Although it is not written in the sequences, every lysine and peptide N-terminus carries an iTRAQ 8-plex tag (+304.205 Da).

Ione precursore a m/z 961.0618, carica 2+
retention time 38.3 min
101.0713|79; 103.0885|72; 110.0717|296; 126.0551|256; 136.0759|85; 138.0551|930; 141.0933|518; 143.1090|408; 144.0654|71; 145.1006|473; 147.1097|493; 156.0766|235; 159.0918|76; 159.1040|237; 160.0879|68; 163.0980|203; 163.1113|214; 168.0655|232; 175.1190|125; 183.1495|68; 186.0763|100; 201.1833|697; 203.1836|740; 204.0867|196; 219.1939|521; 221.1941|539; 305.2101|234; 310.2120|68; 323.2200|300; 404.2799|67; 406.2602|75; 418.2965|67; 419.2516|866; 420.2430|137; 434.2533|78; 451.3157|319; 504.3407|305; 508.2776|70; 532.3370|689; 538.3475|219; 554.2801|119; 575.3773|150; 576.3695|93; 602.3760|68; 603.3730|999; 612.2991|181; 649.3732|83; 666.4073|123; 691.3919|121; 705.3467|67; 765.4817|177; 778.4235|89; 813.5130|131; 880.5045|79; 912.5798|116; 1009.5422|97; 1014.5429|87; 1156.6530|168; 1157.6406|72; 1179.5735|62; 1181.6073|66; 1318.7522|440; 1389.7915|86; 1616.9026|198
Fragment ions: y1 = 451.3157, y2 = 538.3475, y3 = 666.4073, y4 = 765.4817, y5 = 880.5045, y6 = 1009.5422, y9 = 1318.7522, y10 = 1389.7915, b1 = 419.2516, b2 = 532.3370, b3 = 603.3730, b5 = 813.5130, b6 = 912.5798, b8 = 1156.6530, y3-NH3 = 649.3732, a2 = 504.3407, a3 = 575.3773, internal PLV = 310.2120, internal PLVED = 554.2801, Imm-Q = 101.0713, whole tag = 305.2101
Best hit: NLAPLVEDVQSK (confident, 99%)
Modifications: only the fixed ones; Elemental formula: C71[13C]14H145N21[15N]2O26; Monoisotopic mass: 1920.1142 Da; Intensity explained: 36%; Order not shown by the fragments: P4-L5

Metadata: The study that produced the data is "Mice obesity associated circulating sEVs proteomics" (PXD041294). Conditions of this sample: organism: Mus musculus; strain: C57BL/6; material: circulating small extracellular vesicles from blood; extract: ultracentrifugation-purified small extracellular vesicles, tryptic peptides; diet: control diet and high fat diet samples mixed (iTRAQ). Enzyme used for proteolysis: trypsin. Acquired on Q Exactive.